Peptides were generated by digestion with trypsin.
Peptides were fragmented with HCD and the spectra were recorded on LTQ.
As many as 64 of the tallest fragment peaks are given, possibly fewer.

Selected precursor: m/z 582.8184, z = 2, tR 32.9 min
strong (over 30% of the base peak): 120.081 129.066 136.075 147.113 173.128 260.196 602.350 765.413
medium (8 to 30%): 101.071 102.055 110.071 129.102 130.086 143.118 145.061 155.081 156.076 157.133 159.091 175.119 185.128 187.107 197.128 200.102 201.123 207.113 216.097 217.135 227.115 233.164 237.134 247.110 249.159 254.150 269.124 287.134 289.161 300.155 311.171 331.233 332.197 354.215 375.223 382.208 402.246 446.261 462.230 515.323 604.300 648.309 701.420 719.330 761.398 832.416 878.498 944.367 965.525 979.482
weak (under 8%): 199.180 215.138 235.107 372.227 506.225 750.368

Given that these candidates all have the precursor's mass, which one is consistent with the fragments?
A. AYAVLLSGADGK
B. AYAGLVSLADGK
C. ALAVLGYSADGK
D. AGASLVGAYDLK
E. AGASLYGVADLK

E (AGASLYGVADLK).

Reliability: near certain, 99%
Peak labels: y7+ at 765.413, y6+ at 602.350, y1+ at 147.113, immonium Y at 136.075, y2+ at 260.196, b2+ at 129.066, y1-H2O+ at 129.102, y1-NH3+ at 130.086, b3+ at 200.102, b4-H2O+ at 269.124, y9+ at 965.525, y4+ at 446.261, y8+ at 878.498, a2+ at 101.071, int GAS at 216.097, b4+ at 287.134, y3+ at 375.223, b5-H2O+ at 382.208, int ADL at 300.155